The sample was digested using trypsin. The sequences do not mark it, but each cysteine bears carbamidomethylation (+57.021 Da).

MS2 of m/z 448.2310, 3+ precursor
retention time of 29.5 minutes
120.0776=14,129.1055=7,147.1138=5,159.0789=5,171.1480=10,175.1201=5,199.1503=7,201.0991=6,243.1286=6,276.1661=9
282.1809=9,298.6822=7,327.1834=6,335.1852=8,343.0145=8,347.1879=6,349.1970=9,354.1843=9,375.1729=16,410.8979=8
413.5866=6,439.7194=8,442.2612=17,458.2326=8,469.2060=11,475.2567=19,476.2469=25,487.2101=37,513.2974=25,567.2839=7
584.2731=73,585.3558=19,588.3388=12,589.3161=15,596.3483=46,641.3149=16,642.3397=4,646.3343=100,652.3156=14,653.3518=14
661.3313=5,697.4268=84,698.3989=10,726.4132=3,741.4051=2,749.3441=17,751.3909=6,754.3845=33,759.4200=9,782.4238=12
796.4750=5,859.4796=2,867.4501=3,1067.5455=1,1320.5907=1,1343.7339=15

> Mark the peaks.
147.1138 y1, 276.1661 y2, 347.1879 y3, 476.2469 y4, 589.3161 y5, 646.3343 y6, 759.4200 y7, 487.2101 b5, 584.2731 b6, 754.3845 b8, 867.4501 b9, 1067.5455 b11, 129.1055 y1-18, 458.2326 y4-18, 741.4051 y7-18, 354.1843 b4-18, 469.2060 b5-18

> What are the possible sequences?
DGKADPLGLEAEK
Confidence in the match: 99%
Not ruled out: -